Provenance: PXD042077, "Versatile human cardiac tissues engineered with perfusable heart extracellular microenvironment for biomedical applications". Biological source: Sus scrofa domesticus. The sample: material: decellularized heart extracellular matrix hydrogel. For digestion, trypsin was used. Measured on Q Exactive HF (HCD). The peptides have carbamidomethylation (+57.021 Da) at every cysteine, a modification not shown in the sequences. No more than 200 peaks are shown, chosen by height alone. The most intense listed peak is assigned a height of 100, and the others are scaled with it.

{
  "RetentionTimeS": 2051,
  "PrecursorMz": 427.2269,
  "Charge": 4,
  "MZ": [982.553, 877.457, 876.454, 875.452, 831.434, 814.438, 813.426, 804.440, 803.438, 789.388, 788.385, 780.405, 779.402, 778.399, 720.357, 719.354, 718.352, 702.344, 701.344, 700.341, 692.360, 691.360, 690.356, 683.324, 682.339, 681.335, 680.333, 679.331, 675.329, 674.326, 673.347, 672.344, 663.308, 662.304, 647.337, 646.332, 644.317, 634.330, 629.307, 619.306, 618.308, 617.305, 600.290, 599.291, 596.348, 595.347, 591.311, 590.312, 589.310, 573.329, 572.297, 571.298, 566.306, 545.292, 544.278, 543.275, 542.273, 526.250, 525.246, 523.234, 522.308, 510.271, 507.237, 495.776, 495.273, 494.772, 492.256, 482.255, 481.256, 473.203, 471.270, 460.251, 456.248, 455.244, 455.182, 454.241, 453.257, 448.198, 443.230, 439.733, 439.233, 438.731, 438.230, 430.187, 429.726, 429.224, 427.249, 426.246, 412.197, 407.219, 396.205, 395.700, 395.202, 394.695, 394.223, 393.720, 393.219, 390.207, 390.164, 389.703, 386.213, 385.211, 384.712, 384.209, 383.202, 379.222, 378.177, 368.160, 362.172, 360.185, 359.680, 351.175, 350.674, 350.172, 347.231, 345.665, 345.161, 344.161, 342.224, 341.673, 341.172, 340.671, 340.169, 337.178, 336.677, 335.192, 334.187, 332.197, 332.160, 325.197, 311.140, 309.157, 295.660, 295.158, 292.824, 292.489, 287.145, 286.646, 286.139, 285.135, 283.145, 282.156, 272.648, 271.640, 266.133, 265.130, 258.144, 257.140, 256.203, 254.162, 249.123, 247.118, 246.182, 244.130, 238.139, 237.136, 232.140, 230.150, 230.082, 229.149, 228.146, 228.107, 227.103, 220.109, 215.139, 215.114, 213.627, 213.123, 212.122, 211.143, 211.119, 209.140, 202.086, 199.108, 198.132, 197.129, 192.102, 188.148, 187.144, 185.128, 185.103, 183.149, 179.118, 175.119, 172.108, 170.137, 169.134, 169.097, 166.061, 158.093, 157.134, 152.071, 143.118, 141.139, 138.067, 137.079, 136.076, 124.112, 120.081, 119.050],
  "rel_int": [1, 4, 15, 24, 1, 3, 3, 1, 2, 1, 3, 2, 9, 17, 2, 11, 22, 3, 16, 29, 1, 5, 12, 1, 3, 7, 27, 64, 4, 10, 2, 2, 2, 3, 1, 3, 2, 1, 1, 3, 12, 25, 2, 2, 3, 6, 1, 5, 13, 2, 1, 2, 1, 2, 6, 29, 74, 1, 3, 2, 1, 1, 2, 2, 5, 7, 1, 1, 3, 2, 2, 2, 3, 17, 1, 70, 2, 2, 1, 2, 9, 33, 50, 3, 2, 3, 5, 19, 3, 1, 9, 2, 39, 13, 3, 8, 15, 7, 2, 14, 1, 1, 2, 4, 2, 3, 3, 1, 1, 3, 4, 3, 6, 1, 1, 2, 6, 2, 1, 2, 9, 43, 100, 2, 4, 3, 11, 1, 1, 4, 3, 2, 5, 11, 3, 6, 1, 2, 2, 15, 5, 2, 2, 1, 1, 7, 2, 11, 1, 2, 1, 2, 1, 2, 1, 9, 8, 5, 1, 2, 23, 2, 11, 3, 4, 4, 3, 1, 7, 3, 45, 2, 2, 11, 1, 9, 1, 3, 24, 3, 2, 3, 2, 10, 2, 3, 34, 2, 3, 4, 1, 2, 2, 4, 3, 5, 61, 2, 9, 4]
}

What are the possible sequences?
1) ARPEYTLPVHFYGR, 99%

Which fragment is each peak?
mz,ion
120.08,imm. F
136.08,imm. Y
137.08,imm. Y 13C
158.09,y1-17
169.13,internal PV-28
170.14,internal PV-28 13C
175.12,y1
183.15,internal LP-28
187.14,internal TL-28
188.15,internal TL-28 13C
197.13,internal PV
198.13,internal PV 13C
199.11,internal PE-28
209.14,internal VH-28
211.12,b2-17
211.14,internal LP
212.12,b2-17 13C
213.12,b2-17 13C2
215.11,y2-17
215.14,internal TL
227.10,internal PE
228.11,internal PE 13C
228.15,b2
229.15,b2 13C
232.14,y2
237.14,internal VH
238.14,internal VH 13C
254.16,internal RP
257.14,internal HF-28
258.14,internal HF-28 13C
271.64,y4^2+
283.15,internal FY-28
285.14,internal HF
286.14,internal HF 13C
292.49,y7^3+
292.82,y7^3+ 13C
309.16,b5^2+
311.14,internal FY
325.20,b3
334.19,internal PVH
335.19,internal PVH 13C
340.17,y5^2+
340.67,y5^2+ 13C
341.17,y5^2+ 13C2
341.67,y5^2+ 13C3
350.67,b6-18^2+
351.18,b6-18^2+ 13C
359.68,b6^2+
360.19,b6^2+ 13C
368.16,internal FYG
378.18,y3-17
383.20,internal RPE
389.70,y6^2+
390.16,internal PEY
390.21,y6^2+ 13C
395.20,y3
396.21,y3 13C
407.22,b7-18^2+
426.25,a4
427.25,a4 13C
438.23,y7^2+
438.73,y7^2+ 13C
439.23,y7^2+ 13C2
439.73,y7^2+ 13C3
448.20,internal HFY
454.24,b4
455.24,b4 13C
456.25,b4 13C2
481.26,internal PVHF
482.26,internal PVHF 13C
492.26,b12^3+
494.77,y8^2+
495.27,y8^2+ 13C
495.78,y8^2+ 13C2
525.25,y4-17
526.25,y4-17 13C
542.27,y4
543.28,y4 13C
544.28,y4 13C2
545.29,y9^2+
589.31,a5
590.31,a5 13C
591.31,a5 13C2
599.29,b5-18
600.29,b5-18 13C
617.31,b5
618.31,b5 13C
619.31,b5 13C2
644.32,internal PVHFY
662.30,y5-17
663.31,y5-17 13C
679.33,y5
680.33,y5 13C
681.34,y5 13C2
682.34,y5 13C3
690.36,a6
691.36,a6 13C
692.36,a6 13C2
700.34,b6-18
701.34,internal PVHFYG
702.34,internal PVHFYG 13C
718.35,b6
719.35,b6 13C
720.36,b6 13C2
778.40,y6
779.40,y6 13C
780.41,y6 13C2
803.44,a7
804.44,a7 13C
813.43,b7-18
831.43,b7
875.45,y7
876.45,y7 13C
877.46,y7 13C2

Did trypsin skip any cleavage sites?
Missed cleavages: none.

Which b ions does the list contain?
b2, b3, b4, b5, b6, b7 and b12.

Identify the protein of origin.
Alpha-1,4 glucan phosphorylase (PYGB, A0A5G2QWP3), residues 198 to 211 (other genes whose proteins hold it: 15).

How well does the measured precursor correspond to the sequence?
Theory gives m/z 427.2257; the error is then +2.8 ppm.